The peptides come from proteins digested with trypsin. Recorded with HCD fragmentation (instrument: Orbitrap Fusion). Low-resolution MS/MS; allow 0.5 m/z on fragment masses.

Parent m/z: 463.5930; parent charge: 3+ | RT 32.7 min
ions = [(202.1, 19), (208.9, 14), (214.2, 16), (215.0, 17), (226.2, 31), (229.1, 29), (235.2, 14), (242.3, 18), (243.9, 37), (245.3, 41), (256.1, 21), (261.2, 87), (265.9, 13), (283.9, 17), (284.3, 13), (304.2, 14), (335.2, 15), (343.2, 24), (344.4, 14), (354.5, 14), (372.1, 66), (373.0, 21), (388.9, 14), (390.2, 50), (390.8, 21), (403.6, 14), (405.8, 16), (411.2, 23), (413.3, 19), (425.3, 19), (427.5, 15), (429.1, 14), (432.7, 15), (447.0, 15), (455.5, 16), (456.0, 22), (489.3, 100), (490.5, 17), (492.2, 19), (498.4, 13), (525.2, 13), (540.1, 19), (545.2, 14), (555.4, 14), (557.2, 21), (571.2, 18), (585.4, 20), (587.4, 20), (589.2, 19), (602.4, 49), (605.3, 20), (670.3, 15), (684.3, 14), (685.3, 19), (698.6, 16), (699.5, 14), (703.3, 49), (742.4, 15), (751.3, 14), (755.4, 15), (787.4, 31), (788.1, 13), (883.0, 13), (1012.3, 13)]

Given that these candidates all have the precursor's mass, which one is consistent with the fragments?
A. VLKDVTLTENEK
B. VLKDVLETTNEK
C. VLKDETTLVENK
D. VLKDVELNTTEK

VLKDETTLVENK, option C. Number of matched b and y ions: 7 for A, 7 for B, 13 for C and 9 for D.

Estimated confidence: 0.99
Explained peaks: y4^2 at 245.3; y2 at 261.2; y3 at 390.2; y4 at 489.3; y9^2 at 525.2; b5 at 585.4; y5 at 602.4; y6 at 703.3; b7 at 787.4